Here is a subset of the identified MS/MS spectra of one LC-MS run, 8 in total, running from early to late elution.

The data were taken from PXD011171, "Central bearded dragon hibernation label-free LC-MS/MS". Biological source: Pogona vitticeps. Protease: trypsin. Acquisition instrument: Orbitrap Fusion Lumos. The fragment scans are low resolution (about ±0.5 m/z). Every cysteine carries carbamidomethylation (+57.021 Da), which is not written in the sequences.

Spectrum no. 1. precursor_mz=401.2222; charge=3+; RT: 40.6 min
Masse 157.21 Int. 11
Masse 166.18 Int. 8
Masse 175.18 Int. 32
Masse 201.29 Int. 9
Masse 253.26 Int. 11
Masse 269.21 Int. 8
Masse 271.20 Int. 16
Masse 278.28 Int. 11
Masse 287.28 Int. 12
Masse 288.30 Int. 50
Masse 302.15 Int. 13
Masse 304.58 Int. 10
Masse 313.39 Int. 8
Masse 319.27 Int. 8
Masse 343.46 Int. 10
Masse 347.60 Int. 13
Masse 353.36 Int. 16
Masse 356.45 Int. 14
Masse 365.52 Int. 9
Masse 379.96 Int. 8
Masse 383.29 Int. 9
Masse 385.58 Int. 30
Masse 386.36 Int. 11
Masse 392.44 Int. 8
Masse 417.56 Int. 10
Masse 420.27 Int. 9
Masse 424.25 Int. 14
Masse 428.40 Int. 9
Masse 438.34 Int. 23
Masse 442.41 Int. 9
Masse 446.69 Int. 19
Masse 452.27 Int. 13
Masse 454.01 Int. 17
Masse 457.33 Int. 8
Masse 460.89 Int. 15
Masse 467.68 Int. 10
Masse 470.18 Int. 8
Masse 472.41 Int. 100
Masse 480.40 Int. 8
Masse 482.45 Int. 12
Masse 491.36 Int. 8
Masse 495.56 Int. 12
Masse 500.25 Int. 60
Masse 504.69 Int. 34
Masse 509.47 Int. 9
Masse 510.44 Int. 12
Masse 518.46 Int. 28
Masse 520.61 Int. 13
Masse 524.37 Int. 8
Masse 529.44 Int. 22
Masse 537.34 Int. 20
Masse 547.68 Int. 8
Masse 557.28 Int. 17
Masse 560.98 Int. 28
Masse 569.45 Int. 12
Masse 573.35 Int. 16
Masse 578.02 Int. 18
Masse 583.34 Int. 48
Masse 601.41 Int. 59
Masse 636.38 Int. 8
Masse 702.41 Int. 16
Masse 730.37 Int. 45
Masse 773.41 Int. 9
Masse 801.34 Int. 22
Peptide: LRDDTEAIIR, probability 99%
Modifications: none | Calculated monoisotopic mass: 1200.6463 Da | Source protein: Neurofilament medium polypeptide (NEFM, A0A6J0SBA8) | Location: 190-199
Annotated peaks: y(1) at 175.18; b(2)-NH3 at 253.26; y(2)-NH3 at 271.20; y(2) at 288.30; y(3)-H2O at 383.29; b(7)-H2O++ at 392.44; y(4) at 472.41; b(4) at 500.25; b(5)-H2O at 583.34; y(5) at 601.41; y(6) at 702.41; b(6) at 730.37; b(7) at 801.34

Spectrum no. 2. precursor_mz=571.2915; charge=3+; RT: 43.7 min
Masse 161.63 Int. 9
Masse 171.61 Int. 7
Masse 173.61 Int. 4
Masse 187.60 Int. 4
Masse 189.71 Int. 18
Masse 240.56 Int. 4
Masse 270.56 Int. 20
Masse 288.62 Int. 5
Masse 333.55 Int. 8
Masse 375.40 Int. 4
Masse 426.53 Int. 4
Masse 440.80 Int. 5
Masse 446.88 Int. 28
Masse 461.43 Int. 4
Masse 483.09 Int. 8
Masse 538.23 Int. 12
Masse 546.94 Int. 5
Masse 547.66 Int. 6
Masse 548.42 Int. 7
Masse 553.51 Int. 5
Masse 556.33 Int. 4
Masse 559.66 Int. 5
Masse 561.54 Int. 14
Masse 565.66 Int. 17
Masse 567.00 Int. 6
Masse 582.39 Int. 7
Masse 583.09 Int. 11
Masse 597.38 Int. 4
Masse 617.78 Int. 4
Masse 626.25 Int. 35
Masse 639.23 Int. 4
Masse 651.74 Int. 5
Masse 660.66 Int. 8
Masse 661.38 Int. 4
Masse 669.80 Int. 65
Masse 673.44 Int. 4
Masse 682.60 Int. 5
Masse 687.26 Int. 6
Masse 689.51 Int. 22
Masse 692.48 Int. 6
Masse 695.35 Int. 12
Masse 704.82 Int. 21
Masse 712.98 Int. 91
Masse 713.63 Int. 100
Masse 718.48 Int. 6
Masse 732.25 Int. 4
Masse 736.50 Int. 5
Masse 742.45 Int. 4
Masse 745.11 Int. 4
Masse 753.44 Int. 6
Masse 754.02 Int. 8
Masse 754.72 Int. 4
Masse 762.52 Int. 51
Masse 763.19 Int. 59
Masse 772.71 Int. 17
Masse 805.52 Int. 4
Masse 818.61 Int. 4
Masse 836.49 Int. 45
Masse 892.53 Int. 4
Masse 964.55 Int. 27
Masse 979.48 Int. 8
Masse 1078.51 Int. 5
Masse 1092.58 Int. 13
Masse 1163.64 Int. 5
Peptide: STVSSSAQKFQDLGTR, probability 99%
Modifications: none | Calculated monoisotopic mass: 1710.8537 Da | Source protein: Septin-9 isoform X1 (SEPTIN9, A0A6J0T3T9) | Location: 57-72
Annotated peaks: y(3) at 333.55; b(4) at 375.40; y(12)+++ at 446.88; y(8)++ at 483.09; y(9)-H2O++ or y(9)-NH3++ at 538.23; y(9)++ at 546.94; y(5) at 561.54; p-H2O+++ at 565.66; y(10)++ at 582.39; y(11)++ at 626.25; y(12)-H2O++ at 660.66; y(12)++ at 669.80; y(6) at 689.51; y(13)++ at 712.98; y(14)++ at 762.52; y(7)-H2O at 818.61; y(7) at 836.49; y(8) at 964.55; y(9) at 1092.58; y(10) at 1163.64

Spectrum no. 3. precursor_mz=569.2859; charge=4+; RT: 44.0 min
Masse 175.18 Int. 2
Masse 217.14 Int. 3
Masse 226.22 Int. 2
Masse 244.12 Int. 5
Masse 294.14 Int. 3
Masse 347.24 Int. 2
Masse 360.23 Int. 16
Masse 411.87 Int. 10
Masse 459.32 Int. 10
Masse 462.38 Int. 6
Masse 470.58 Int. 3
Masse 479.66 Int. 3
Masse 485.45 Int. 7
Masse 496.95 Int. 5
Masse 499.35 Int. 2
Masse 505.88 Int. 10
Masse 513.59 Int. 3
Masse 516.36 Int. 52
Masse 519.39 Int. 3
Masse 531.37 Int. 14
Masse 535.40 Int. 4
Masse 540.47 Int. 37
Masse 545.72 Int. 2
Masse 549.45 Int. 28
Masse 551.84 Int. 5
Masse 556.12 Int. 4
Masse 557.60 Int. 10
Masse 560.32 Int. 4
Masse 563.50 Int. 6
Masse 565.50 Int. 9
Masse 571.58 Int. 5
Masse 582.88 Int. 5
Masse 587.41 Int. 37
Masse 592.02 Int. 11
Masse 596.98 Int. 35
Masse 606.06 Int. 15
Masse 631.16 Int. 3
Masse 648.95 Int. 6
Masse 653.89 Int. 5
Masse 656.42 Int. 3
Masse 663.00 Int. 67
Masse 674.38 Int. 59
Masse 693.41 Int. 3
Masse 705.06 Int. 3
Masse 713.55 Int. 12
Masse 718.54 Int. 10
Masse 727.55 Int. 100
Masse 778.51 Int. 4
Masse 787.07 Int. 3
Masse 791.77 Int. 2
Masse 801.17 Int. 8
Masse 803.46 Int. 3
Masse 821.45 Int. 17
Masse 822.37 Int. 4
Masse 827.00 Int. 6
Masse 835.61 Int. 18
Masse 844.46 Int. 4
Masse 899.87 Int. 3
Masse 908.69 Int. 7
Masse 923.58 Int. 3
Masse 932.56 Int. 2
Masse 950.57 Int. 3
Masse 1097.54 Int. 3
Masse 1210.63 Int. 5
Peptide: RLTGQHETSSINEFSAGVANR, probability 99%
Modifications: none | Calculated monoisotopic mass: 2273.1149 Da | Source protein: Glutamine synthetase (LOC110087437, A0A6J0UVP6) | Location: 299-319
Annotated peaks: y(1) at 175.18; b(6)++ at 347.24; y(3) at 360.23; b(7)++ at 411.87; y(4) at 459.32; b(8)++ at 462.38; y(5)-NH3 at 499.35; b(9)++ at 505.88; y(5) at 516.36; b(10)-H2O++ at 540.47; b(10)++ at 549.45; b(15)-H2O+++ or b(15)-NH3+++ at 557.60; y(6) at 587.41; b(11)-H2O++ at 596.98; b(11)++ or b(17)+++ at 606.06; b(12)-H2O++ at 653.89; y(7)-H2O at 656.42; b(12)++ at 663.00; y(7) at 674.38; b(6) at 693.41; b(13)-H2O++ or y(14)-NH3++ at 718.54; b(13)++ at 727.55; b(14)++ at 801.17; y(8)-H2O at 803.46; y(8) at 821.45; b(15)-H2O++ at 835.61; b(15)++ at 844.46; b(17)++ at 908.69; b(8) at 923.58; y(9)-H2O at 932.56; y(9) at 950.57; b(10) at 1097.54; b(11) at 1210.63

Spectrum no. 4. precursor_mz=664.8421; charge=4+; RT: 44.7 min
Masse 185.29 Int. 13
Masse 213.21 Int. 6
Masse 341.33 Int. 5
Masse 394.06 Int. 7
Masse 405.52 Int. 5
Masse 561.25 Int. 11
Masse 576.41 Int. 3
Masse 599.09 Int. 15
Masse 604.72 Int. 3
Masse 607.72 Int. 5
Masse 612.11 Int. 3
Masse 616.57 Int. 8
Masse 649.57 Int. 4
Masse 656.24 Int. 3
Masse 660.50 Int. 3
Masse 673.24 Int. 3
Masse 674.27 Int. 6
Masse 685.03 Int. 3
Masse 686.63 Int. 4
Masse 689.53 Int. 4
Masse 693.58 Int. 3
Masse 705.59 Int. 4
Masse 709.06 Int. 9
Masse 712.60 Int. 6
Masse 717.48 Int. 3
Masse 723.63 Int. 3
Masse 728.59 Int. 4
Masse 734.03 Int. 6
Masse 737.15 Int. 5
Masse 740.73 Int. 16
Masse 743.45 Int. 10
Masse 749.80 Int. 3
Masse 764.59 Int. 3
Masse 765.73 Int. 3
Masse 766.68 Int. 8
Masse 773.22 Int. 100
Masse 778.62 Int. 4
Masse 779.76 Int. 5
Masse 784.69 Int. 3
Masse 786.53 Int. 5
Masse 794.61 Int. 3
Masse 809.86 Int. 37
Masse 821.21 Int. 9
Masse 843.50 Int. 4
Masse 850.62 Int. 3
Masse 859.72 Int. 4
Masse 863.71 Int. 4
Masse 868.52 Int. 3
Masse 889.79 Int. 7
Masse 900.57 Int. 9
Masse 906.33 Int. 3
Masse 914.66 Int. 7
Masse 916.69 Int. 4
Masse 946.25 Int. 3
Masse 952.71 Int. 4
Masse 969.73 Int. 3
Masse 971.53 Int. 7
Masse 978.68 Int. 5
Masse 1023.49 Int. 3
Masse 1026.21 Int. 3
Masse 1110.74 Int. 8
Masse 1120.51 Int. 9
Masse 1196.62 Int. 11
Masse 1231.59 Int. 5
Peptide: VIQPPACLGGSKHDPQAGGPAEKTGLA, probability 99%
Modifications: only the fixed ones | Calculated monoisotopic mass: 2655.3439 Da | Source protein: BolA-like protein 1 (BOLA1, A0A6J0TZN9) | Location: 124-150
Annotated peaks: a(2) at 185.29; b(2) at 213.21; b(3) at 341.33; y(13)++ at 599.09; y(7) at 689.53; y(23)+++ at 740.73; y(8) at 786.53; y(25)-H2O+++ or y(25)-NH3+++ at 809.86; y(10) at 900.57; y(20)++ at 946.25; y(11) at 971.53; y(21)++ at 1026.21; y(13) at 1196.62

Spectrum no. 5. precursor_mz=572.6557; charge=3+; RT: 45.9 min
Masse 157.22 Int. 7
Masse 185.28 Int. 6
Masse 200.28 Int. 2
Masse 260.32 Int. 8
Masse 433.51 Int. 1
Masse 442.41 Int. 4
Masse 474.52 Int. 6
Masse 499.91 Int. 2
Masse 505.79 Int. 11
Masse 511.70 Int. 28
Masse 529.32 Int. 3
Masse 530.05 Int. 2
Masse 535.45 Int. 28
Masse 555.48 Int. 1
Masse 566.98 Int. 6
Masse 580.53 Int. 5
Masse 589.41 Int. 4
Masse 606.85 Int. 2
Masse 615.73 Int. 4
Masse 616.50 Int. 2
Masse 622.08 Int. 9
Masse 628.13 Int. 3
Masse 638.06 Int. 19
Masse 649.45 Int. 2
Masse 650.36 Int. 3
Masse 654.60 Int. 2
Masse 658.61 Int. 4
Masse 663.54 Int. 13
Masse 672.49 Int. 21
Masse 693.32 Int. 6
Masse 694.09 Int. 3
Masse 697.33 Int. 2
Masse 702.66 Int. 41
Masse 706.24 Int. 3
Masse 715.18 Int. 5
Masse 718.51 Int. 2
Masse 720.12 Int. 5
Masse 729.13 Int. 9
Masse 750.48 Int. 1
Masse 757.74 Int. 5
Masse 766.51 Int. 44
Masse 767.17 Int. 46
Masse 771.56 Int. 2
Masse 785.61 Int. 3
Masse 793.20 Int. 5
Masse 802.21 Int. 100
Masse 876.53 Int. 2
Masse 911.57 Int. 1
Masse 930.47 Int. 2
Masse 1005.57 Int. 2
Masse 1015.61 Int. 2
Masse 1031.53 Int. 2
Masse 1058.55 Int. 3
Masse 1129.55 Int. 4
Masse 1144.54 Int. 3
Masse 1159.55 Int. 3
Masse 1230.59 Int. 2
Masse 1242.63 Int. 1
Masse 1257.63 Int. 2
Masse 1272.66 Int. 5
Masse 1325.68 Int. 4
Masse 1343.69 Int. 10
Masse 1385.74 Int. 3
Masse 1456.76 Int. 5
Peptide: IAKELREASEDTILK, probability 99%
Modifications: none | Calculated monoisotopic mass: 1714.9465 Da | Source protein: ATP synthase F(0) complex subunit e, mitochondrial (ATP5ME, A0A6J0SB83) | Location: 71-85
Annotated peaks: b(2) at 185.28; y(2) at 260.32; b(4) at 442.41; y(4) at 474.52; b(9)++ at 499.91; y(13)+++ at 511.70; y(14)+++ at 535.45; b(5) at 555.48; p-H2O+++ at 566.98; y(5) at 589.41; b(11)++ at 622.08; y(11)++ at 638.06; b(12)-H2O++ at 663.54; b(12)++ at 672.49; y(12)++ at 702.66; y(6) at 718.51; b(13)-H2O++ at 720.12; b(13)++ at 729.13; y(13)++ at 766.51; b(14)++ at 785.61; y(14)-H2O++ at 793.20; y(14)++ at 802.21; y(8) at 876.53; b(8) at 911.57; y(9) at 1005.57; b(12)-H2O at 1325.68; b(12) at 1343.69; b(13) at 1456.76

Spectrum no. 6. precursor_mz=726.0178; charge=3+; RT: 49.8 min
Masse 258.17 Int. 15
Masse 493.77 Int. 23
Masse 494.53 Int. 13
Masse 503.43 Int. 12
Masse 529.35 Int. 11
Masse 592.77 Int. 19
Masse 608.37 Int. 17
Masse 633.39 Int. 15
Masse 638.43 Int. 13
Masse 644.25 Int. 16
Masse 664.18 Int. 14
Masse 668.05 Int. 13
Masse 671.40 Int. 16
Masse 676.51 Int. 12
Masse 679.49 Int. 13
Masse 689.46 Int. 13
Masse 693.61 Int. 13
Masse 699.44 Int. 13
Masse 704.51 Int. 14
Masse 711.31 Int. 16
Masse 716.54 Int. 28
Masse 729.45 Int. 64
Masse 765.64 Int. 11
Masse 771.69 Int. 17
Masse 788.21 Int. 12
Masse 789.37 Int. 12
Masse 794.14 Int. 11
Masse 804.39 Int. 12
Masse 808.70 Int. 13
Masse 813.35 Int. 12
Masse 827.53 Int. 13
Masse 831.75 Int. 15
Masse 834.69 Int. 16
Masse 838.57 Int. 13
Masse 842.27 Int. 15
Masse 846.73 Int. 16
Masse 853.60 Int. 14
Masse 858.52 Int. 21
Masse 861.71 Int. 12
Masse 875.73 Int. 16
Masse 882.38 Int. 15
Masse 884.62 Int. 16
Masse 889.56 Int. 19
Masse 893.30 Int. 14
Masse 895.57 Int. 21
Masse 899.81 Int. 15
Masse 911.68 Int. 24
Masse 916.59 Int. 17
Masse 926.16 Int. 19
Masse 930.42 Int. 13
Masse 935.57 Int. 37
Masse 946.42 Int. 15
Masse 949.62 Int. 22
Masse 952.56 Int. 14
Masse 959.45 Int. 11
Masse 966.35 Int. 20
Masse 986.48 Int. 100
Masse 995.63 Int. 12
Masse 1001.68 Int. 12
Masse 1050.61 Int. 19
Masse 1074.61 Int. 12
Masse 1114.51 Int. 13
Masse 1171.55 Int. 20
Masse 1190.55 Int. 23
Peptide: MIKMEPQFGGAPCPETVQR, probability 99%
Modifications: only the fixed ones | Calculated monoisotopic mass: 2175.0275 Da | Source protein: Spondin-1 (SPON1, A0A6J0TWF2) | Location: 696-714
Annotated peaks: y(8)++ at 493.77; b(8)++ or y(4) at 503.43; y(9)++ at 529.35; b(5) at 633.39; y(6) at 729.45; b(7) at 858.52; y(7) at 889.56; y(8) at 986.48; b(18)++ at 1001.68; y(10) at 1114.51; y(11) at 1171.55; b(11) at 1190.55

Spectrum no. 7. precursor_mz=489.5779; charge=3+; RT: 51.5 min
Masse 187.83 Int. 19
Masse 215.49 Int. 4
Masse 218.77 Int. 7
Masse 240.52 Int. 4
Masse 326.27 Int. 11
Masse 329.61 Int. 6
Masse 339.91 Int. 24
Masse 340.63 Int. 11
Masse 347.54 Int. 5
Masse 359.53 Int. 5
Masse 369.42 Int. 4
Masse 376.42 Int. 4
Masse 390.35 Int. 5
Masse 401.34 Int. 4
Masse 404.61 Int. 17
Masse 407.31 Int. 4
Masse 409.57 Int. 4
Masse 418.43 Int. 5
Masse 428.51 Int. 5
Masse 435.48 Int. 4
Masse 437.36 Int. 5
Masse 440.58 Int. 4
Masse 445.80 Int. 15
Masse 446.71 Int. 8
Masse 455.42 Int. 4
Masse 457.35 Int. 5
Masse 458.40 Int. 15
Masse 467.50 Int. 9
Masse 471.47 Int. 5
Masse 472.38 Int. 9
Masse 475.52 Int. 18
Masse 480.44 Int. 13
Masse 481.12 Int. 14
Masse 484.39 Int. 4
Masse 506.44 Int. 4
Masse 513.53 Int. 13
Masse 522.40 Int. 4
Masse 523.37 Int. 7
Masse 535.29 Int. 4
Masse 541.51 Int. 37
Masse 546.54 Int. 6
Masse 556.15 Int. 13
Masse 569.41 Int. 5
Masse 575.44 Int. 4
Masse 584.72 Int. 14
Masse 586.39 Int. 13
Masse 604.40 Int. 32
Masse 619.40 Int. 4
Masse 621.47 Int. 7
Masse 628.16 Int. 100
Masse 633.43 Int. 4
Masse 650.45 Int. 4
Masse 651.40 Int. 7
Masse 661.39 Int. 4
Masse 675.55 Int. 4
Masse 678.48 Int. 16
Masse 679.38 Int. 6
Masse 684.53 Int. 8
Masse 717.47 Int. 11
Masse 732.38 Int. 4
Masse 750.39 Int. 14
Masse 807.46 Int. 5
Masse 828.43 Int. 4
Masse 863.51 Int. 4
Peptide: VKMFDELEQEAK, probability 99%
Modifications: none | Calculated monoisotopic mass: 1465.7123 Da | Source protein: Ankyrin-2 isoform X1 (ANK2, A0ABM5GJJ7) | Location: 2557-2568
Annotated peaks: y(4)-H2O at 457.35; y(4)-NH3 at 458.40; y(8)-H2O++ at 472.38; y(4) at 475.52; y(8)++ at 481.12; b(4) at 506.44; y(5)-H2O at 586.39; y(5) at 604.40; b(5) at 621.47; y(11)++ at 684.53; y(6) at 717.47; b(6) at 750.39; b(7) at 863.51

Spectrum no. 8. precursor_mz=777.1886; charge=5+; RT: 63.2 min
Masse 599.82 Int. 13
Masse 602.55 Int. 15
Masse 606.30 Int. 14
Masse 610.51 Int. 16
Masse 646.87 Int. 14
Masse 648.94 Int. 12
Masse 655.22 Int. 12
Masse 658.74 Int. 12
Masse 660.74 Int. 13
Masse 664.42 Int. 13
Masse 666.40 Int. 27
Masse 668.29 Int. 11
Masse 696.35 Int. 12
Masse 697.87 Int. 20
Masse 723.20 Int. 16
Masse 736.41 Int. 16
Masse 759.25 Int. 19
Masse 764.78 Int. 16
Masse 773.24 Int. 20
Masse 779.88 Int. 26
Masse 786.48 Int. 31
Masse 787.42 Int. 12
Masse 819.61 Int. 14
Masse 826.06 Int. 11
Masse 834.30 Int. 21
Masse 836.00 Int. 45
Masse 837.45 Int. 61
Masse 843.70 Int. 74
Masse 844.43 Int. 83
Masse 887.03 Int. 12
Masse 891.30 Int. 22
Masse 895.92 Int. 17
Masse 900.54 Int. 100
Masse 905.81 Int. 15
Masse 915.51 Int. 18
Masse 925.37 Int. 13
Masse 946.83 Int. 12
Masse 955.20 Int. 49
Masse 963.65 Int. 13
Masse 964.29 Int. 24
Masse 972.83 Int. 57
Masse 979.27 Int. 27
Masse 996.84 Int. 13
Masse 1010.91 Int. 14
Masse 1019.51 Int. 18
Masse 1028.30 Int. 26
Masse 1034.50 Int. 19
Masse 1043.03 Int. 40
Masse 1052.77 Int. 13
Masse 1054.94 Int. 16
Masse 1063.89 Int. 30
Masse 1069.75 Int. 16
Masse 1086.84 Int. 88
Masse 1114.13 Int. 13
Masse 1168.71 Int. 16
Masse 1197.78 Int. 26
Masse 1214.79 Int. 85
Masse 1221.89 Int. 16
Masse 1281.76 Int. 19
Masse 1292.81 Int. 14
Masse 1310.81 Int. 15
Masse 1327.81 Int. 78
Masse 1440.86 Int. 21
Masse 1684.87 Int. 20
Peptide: DAKACVIHGTDLKDMTAEQIDEILQNHTEIVFAR, probability 90%
Modifications: only the fixed ones | Calculated monoisotopic mass: 3880.9088 Da | Source protein: Sodium/potassium-transporting ATPase subunit alpha (ATP1A3, A0ABM5ETC5) | Location: 663-696
Annotated peaks: y(23)+++ or b(17)-H2O++ at 905.81; y(16)++ at 963.65; y(8) at 972.83; b(18)++ at 979.27; y(26)+++ at 996.84; y(17)++ at 1028.30; b(19)++ at 1043.03; y(18)++ at 1063.89; y(9) at 1086.84; y(19)++ at 1114.13; b(11) at 1168.71; y(10)-NH3 at 1197.78; y(10) at 1214.79; b(22)++ at 1221.89; b(12) at 1281.76; y(11)-NH3 at 1310.81; y(11) at 1327.81; y(12) at 1440.86; y(14) at 1684.87